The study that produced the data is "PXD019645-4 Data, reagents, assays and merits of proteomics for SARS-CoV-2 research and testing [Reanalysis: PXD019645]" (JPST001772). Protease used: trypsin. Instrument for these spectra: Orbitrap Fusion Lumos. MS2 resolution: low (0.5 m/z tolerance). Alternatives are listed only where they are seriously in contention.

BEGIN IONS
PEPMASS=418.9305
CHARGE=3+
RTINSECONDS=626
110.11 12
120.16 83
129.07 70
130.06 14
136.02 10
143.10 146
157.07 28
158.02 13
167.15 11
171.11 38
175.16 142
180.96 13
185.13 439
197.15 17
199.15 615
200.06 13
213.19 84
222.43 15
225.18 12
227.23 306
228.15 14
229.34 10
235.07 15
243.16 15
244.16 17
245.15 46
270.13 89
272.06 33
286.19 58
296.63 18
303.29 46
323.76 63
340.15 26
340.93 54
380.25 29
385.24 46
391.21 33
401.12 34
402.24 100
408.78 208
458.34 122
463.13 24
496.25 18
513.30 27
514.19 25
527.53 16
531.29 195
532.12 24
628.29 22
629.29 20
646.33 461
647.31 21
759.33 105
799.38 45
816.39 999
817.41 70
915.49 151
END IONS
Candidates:
#1 LLLVGIDEVKR (0.99)
Modified residues: none
Monoisotopic mass: 1253.7707 Da
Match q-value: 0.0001
Precursor neutral mass: 1253.770 Da
Peaks accounted for: y1 175.16; y2 303.29; y3 402.24; y4 531.29; y5 646.33; y5++ 323.76; y6 759.33; y6++ 380.25; y7 816.39; y7++ 408.78; y8 915.49; y8++ 458.34; b2 227.23; b3 340.15; y1-H2O 157.07; y2-NH3 286.19; y3-NH3 385.24; y4-H2O 513.30; y5-H2O 628.29; y7-NH3 799.38; a2 199.15; y4 isotope 532.12; y5 isotope 647.31; y7 isotope 817.41